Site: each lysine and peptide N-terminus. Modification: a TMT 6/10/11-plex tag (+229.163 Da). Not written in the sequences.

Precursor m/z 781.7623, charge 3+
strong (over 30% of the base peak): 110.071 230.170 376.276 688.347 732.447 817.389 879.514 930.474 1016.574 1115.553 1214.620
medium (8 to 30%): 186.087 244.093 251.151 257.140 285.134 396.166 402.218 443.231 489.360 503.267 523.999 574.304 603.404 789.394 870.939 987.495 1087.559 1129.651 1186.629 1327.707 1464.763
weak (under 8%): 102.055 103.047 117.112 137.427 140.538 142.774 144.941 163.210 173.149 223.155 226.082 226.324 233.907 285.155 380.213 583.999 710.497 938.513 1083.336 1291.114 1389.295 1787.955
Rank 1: GDTANEIGQVLHFENIK
Est. probability: 99%
Chemical formula: C98[13C]8H169N25[15N]2O32; Calculated monoisotopic mass: 2342.2636 Da; Explained intensity: 87%; Bonds covered: 15 of 16; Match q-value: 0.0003; Organism: Canis lupus; Residues whose order the peaks leave open: G1-D2
Assignments:
  376.276 y1
  489.360 y2
  603.404 y3
  732.447 y4
  879.514 y5
  1016.574 y6
  1129.651 y7
  402.218 b2
  503.267 b3
  574.304 b4
  688.347 b5
  817.389 b6
  930.474 b7
  987.495 b8
  1115.553 b9
  1214.620 b10
  1327.707 b11
  1464.763 b12
  870.939 b14^2
  789.394 a6
  1087.559 a9
  1186.629 a10
  186.087 internal AN
  223.155 internal LH-28
  226.082 internal NE-18
  244.093 internal NE
  251.151 internal LH
  257.140 internal HF-28
  285.134 internal HF
  285.155 internal GQV
  102.055 imm. E
  110.071 imm. H
  230.170 intact tag

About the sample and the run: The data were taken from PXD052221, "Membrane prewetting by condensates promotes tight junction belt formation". organism=Canis lupus familiaris. Sample conditions: strain: MDCK-II. The enzyme used for digestion was trypsin. Acquisition was done on Orbitrap Fusion Lumos.